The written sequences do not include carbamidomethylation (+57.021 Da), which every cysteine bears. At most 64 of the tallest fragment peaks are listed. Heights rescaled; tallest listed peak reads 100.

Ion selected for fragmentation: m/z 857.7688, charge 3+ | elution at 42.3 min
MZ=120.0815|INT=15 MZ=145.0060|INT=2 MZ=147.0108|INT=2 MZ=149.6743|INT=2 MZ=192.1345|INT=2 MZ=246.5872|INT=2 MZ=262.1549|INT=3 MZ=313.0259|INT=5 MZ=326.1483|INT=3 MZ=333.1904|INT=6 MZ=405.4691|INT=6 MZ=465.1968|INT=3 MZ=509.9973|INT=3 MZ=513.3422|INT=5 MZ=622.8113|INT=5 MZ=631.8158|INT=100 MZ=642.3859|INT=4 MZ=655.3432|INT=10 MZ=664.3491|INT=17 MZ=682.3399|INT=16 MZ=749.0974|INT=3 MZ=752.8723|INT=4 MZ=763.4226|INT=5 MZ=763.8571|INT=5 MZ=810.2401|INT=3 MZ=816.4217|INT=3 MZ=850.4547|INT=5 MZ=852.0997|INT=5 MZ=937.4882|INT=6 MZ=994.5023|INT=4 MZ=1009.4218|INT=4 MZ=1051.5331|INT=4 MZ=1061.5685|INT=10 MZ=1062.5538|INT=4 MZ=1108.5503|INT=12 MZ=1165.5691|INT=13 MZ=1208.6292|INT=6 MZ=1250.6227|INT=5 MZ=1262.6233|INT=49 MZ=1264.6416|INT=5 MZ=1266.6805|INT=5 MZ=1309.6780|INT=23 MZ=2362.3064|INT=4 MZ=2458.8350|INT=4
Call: KATLVESSTSGFTPGGGGSSVSMIASR
Chance of being right: 0.99
Not ruled out: none
Precursor error: +7.7 ppm
Backbone bonds with an ion: 15 of 26
Source protein: Nuclear autoantigenic sperm protein (NASP, P49321)
Protein positions: 671-697
Observed mass: 2570.285 Da
Fragment assignments:
imm. F	120.08
y2	262.15
int PGGGG	326.15
y3	333.19
b5	513.34
y14-H2O++	622.81
y14++	631.82
b6	642.39
b13++	655.34
y6	664.35
y15++	682.34
y7	763.42
y8	850.45
parent-NH3+++	852.10
y9	937.49
y10	994.50
y11	1051.53
b11	1061.57
y12	1108.55
y13	1165.57
b12	1208.63
y14	1262.62
b13	1309.68

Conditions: The origin of the sample is Homo sapiens. Precursors were fragmented using HCD.